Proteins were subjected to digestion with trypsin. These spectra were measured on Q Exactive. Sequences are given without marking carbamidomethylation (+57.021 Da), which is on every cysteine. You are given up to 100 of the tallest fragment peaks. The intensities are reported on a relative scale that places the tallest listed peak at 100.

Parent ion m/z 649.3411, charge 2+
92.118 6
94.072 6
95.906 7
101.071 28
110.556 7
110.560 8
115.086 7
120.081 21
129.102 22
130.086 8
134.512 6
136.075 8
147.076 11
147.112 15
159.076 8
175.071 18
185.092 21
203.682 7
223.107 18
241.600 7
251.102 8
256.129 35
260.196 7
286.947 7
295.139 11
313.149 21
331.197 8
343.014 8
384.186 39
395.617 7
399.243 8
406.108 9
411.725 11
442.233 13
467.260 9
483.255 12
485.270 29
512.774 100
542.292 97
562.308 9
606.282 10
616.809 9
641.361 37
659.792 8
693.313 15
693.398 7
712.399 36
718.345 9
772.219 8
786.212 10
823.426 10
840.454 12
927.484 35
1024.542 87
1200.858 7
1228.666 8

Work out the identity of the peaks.
147.112 → y1
331.197 → y3
485.270 → y5
542.292 → y6
641.361 → y7
712.399 → y8
840.454 → y9
927.484 → y10
1024.542 → y11
512.774 → y11(2+)
562.308 → y12(2+)
175.071 → b2
129.102 → y1-H2O
130.086 → y1-NH3
467.260 → y5-H2O
823.426 → y9-NH3
411.725 → y9-H2O(2+)
256.129 → b3-H2O
147.076 → a2
185.092 → PS internal
295.139 → PSQ-H2O internal
313.149 → PSQ internal
384.186 → PSQA internal
483.255 → PSQAV internal
101.071 → imm Q

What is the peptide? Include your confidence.
SSVPSQAVGPGPSK
Probability: 99%

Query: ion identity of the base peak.
The peak at m/z 512.774 comes from y11(2+), that is, the last 11 residues (PSQAVGPGPSK), charge 2+.